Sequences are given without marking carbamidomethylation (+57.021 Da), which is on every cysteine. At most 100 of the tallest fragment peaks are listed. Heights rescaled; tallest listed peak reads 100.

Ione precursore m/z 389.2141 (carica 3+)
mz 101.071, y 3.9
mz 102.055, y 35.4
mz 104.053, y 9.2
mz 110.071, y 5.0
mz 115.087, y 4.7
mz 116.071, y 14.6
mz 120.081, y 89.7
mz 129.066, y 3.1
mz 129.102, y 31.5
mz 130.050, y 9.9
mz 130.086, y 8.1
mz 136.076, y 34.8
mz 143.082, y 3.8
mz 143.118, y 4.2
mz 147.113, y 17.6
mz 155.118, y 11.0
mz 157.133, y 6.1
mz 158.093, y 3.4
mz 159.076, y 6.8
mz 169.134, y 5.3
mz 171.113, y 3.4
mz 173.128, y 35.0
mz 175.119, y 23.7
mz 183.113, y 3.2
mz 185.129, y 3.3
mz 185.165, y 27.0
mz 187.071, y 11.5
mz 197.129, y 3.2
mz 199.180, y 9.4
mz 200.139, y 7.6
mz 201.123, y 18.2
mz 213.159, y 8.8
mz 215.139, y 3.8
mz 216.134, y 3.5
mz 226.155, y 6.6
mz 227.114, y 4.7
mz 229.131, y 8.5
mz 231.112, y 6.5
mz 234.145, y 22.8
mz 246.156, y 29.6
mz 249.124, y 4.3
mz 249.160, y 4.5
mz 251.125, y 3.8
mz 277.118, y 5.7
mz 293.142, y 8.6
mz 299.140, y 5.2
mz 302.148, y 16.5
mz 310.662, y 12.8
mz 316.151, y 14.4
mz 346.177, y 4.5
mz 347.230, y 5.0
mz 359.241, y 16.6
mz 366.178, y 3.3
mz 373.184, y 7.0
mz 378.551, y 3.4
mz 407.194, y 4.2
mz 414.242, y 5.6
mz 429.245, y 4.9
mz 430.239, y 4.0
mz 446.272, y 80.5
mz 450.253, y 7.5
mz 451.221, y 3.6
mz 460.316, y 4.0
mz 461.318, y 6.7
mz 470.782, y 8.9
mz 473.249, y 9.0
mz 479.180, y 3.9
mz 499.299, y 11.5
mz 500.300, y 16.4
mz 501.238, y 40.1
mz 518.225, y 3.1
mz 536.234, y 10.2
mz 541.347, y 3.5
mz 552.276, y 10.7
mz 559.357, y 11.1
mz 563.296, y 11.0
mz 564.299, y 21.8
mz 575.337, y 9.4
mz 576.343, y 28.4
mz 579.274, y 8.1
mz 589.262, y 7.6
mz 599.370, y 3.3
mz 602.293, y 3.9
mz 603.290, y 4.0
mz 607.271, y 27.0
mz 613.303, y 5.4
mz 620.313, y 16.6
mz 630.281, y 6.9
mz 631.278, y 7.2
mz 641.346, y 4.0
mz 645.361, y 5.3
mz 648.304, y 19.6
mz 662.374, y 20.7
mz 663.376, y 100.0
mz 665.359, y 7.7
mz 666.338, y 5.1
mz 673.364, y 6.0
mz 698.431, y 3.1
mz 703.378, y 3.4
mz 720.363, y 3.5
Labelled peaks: 175.119 (y1), 246.156 (y2), 359.241 (y3), 446.272 (y4), 559.357 (y5), 407.194 (b3), 536.234 (b4), 607.271 (b5), 720.363 (b6), 158.093 (y1-NH3), 229.131 (y2-NH3), 429.245 (y4-NH3), 541.347 (y5-H2O), 518.225 (b4-H2O), 589.262 (b5-H2O), 579.274 (a5), 479.180 (int(YDEA)), 102.055 (immonium E), 136.076 (immonium Y)
Candidates, best first: {"KYDEALSIAR": "fairly high"}
Elemental formula: C51H84N14O17; Calculated mass: 1164.6139 Da; Share of listed intensity explained: 26%; Cleavages seen: 7 of 9; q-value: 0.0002; Precursor neutral mass: 1164.620 Da; Order taken from the database: K1-D3

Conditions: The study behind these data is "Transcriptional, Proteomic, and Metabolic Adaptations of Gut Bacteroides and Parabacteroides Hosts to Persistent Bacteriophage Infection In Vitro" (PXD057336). Proteins were digested with trypsin. The measurements used Orbitrap Exploris 480 as the mass spectrometer and HCD for fragmentation.